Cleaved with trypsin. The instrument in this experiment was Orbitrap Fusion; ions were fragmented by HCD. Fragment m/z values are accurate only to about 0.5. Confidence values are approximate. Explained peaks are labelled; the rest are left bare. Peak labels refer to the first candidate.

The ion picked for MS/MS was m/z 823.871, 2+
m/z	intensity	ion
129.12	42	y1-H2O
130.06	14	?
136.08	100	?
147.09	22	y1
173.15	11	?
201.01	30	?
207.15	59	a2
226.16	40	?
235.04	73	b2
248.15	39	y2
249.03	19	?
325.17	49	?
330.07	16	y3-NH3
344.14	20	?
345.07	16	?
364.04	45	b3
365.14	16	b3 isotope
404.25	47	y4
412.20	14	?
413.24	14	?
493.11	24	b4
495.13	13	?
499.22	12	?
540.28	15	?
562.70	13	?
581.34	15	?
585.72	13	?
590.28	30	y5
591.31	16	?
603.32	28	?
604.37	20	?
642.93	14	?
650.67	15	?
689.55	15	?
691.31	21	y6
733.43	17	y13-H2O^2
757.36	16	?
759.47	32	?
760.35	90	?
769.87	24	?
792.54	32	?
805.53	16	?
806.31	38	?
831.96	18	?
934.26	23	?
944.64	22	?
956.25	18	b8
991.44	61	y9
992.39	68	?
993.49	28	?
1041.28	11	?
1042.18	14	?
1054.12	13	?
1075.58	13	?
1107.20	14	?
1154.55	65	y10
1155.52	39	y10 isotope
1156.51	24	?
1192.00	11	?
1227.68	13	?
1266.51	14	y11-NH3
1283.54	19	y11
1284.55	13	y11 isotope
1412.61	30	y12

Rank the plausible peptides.
YAEEYGNETWGVTK (0.99)